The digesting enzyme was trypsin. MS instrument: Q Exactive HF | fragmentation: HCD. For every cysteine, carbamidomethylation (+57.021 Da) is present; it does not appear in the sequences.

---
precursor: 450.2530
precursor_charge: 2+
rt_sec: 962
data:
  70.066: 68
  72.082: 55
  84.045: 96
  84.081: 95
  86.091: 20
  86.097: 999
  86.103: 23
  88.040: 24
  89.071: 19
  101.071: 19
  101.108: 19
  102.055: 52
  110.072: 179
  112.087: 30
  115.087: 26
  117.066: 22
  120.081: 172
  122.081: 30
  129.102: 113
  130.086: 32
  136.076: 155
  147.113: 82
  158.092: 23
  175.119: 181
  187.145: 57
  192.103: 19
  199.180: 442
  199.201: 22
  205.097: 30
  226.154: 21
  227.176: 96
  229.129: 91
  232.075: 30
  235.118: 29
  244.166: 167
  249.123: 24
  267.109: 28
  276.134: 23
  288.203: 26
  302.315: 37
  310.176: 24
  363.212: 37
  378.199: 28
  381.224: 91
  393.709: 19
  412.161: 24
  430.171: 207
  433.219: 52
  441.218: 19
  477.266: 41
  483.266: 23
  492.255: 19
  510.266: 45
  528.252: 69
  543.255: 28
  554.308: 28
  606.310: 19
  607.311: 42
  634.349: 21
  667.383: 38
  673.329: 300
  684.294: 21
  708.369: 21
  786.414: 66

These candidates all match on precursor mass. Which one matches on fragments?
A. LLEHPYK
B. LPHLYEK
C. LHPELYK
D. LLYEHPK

Choose D, LLYEHPK. Matched b and y ions per candidate: 6 for A, 3 for B, 4 for C and 8 for D.

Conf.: 0.99
Matched peaks: 70.07 -> immonium P, 84.05 -> immonium E-18, 84.08 -> immonium K-17, 86.10 -> immonium L/I, 101.11 -> immonium K, 102.06 -> immonium E, 110.07 -> immonium H, 129.10 -> y1-18, 130.09 -> y1-17, 136.08 -> immonium Y, 147.11 -> y1, 199.18 -> a2, 226.15 -> y2-18, 227.18 -> b2, 235.12 -> int. HP, 244.17 -> y2, 267.11 -> int. EH, 363.21 -> y3-18, 381.22 -> y3, 393.71 -> y6^2+, 412.16 -> int. YEH-18, 430.17 -> int. YEH, 492.26 -> y4-18, 510.27 -> y4, 543.26 -> int. LYEH, 673.33 -> y5, 786.41 -> y6